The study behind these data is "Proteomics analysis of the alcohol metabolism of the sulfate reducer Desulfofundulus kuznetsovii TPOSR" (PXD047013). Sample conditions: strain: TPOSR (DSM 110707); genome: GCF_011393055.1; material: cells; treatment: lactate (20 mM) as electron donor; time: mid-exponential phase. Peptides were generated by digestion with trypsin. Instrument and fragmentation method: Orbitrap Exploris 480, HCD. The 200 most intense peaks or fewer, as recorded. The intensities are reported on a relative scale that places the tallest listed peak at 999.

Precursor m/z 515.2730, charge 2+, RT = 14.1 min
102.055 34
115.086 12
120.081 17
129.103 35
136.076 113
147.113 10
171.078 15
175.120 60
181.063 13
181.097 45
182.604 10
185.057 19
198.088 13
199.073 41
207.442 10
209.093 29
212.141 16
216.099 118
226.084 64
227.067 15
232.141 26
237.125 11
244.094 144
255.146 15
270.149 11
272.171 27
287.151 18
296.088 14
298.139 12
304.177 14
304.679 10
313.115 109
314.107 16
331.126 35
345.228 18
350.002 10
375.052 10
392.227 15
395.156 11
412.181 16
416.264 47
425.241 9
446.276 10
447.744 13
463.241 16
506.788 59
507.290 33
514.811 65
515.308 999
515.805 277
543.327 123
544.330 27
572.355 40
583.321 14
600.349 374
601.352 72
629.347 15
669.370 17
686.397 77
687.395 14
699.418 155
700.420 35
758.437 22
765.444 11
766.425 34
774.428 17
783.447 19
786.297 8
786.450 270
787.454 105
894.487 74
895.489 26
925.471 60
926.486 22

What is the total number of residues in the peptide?
10 residues long.

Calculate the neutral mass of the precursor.
1028.531 Da [(m/z − 1.00728) × 2].

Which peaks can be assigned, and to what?
- y1+ +R, 175.12
- y2+ +G, 232.14
- y3+ +I, 345.23
- y4+ +T, 446.28
- y5+ +P, 543.33
- y5++, 272.17
- y6+ +G, 600.35
- y7+ +V, 699.42
- y8+ +S, 786.45
- b2+ +NE, 244.09
- b3+ +S, 331.13
- y6-NH3+, 583.32
- b2-H2O+, 226.08
- b2-NH3+, 227.07
- b3-H2O+, 313.12
- b4-H2O+, 412.18
- a2+, 216.10
- imm. E, 102.06
- y5+ iso1, 544.33
- y6+ iso1, 601.35
- y7+ iso1, 700.42
- y8+ iso1, 787.45

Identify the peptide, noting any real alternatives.
NESVGPTIGR, 0.99

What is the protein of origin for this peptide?
Protein-export membrane protein SecF (secF, A0A6N7IVS5, Desulfofundulus thermobenzoicus), residues 108 to 117; the same sequence is also encoded elsewhere (other genes: 1).